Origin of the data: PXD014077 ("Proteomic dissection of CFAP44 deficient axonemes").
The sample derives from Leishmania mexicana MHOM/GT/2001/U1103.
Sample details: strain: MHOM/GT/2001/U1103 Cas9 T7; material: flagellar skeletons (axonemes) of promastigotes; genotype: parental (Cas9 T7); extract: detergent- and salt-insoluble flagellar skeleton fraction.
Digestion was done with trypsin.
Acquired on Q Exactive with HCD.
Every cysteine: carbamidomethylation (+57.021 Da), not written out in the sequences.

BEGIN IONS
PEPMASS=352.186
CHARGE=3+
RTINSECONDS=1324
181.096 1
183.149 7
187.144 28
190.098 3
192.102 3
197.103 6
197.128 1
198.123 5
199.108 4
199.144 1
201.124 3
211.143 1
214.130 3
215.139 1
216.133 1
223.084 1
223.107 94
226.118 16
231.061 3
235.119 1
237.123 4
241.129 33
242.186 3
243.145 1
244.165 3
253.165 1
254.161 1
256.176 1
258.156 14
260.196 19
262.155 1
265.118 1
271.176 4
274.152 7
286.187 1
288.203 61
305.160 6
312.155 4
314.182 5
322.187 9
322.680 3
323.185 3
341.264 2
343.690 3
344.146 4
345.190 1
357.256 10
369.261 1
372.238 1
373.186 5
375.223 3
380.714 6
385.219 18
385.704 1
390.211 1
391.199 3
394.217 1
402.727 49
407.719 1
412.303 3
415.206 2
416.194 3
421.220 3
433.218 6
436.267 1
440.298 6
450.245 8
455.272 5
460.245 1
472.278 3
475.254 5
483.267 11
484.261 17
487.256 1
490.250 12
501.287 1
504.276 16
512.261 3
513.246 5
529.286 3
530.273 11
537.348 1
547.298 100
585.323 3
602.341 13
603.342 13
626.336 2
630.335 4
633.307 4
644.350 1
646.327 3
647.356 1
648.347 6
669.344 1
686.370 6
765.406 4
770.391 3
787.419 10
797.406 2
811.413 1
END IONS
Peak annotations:
* 198.12 = int(PQ-28)
* 223.11 = a2
* 226.12 = int(PQ)
* 237.12 = int(YT-28)
* 254.16 = int(RP)
* 258.16 = int(TR)
* 265.12 = int(YT)
* 274.15 = y4^2
* 305.16 = y2-17
* 322.19 = y2
* 343.69 = y5-17^2
* 373.19 = int(PQF)
* 394.22 = y6-17^2
* 402.73 = y6^2
* 421.22 = int(YTR)
* 433.22 = y3-17
* 450.25 = y3
* 475.25 = y7-18^2
* 483.27 = int(TRPQ)
* 484.26 = y7^2
* 529.29 = y4-18
* 530.27 = y4-17
* 547.30 = y4
* 686.37 = y5-17
* 787.42 = y6-17
Top candidate: SYTRPQFR - very strong
Modifications: none
Calculated monoisotopic mass: 1053.5356 Da
Backbone bonds with an ion: 5 of 7
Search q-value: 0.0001
Organism: Leishmania mexicana
Order taken from the database: T3-R4, F7-R8